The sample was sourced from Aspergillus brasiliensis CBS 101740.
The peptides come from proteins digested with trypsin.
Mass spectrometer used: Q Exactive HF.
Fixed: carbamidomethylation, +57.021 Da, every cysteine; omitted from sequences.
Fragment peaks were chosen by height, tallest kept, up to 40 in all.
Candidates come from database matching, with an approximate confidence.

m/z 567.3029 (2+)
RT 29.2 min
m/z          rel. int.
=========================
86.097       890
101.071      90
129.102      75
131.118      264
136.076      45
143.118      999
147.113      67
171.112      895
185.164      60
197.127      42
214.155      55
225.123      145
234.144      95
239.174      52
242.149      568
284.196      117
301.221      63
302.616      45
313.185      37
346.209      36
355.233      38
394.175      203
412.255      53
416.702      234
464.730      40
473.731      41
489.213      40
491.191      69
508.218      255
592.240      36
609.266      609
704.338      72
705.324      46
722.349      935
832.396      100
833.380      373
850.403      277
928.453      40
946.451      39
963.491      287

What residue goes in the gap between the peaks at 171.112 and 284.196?
Difference 113.084, in line with leucine or isoleucine (L/I) (residue mass 113.084).

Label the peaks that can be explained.
86.097	L/I immonium
101.071	Q immonium
129.102	y1-H2O
143.118	a2
147.113	y1
171.112	b2
214.155	internal-LQ-CO
234.144	y2
242.149	internal-LQ
284.196	b3
355.233	internal-LQL
394.175	y3
412.255	b4
416.702	y7-H2O++
473.731	y8-NH3++
489.213	internal-LTNC
491.191	y4-NH3
508.218	y4
592.240	y5-NH3
609.266	y5
704.338	y6-H2O
705.324	y6-NH3
722.349	y6
832.396	y7-H2O
833.380	y7-NH3
850.403	y7
963.491	y8

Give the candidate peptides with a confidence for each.
1. AVLQLTNCSK | 99%